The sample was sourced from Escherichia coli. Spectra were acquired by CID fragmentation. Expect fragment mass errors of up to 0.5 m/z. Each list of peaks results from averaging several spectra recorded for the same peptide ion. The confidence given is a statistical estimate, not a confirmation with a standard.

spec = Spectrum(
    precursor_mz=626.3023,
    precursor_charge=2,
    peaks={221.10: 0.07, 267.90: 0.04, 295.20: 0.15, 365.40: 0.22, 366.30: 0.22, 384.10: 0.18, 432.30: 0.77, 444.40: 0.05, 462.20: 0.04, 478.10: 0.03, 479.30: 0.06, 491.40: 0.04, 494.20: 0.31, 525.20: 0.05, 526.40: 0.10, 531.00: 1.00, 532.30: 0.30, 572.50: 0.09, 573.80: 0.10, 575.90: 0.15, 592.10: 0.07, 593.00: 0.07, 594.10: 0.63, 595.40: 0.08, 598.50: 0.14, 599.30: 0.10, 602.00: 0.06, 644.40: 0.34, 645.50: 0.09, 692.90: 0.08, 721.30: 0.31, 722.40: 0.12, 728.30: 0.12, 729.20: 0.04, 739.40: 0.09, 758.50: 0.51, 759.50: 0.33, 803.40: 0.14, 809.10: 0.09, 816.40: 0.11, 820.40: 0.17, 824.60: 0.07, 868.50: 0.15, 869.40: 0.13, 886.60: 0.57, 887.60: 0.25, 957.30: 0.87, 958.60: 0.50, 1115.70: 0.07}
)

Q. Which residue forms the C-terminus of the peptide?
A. R (arginine).

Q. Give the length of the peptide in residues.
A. 10 residues long.

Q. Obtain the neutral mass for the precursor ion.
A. 1250.590 Da, from (m/z − 1.00728) × 2.

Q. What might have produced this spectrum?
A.
1. M[+15.9949]M[+15.9949]AQNIVAWR (0.99)

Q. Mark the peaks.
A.
- y3, 432.30
- y5, 644.40
- y6, 758.50
- y7, 886.60
- y8 2+, 479.30
- b2, 295.20
- b3, 366.30
- b4, 494.20
- b6, 721.30
- b7, 820.40
- y7-H2O, 868.50
- b7-NH3, 803.40
- y5 isotope, 645.50
- b6 isotope, 722.40
- y6 isotope, 759.50
- y7 isotope, 887.60